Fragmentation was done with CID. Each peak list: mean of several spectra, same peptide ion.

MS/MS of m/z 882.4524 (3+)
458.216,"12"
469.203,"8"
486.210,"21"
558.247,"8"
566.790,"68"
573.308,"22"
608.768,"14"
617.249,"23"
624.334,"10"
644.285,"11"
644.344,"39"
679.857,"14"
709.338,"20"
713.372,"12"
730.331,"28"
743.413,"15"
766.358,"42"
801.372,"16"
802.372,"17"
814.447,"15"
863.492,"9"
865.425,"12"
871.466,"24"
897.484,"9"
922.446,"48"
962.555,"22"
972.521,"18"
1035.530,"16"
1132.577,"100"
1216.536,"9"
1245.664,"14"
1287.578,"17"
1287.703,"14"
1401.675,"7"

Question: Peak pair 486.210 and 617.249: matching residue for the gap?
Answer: The distance between the peaks is 131.039, which fits the residue mass of methionine (M), 131.040.

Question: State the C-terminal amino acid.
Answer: Residue: arginine (R).

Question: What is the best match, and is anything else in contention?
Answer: GEADIMIAGGTEAAIIPIGVGGFVAC(cam)R - secure, 99%

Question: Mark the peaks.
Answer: y11 1132.577 | y11++ 566.790 | y9 922.446 | y7 766.358 | b7 730.331 | b6 617.249 | b5 486.210 | y6 709.338 | b14 1287.578 | b8 801.372 | y10 1035.530 | y12 1245.664 | a5 458.216 | y8 865.425 | b13 1216.536

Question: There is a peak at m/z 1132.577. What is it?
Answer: You are looking at y11 at m/z 1132.577, which corresponds to the last 11 residues (PIGVGGFVACR), charge 1+.

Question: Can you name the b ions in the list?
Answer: b5, b6, b7, b8, b13 and b14.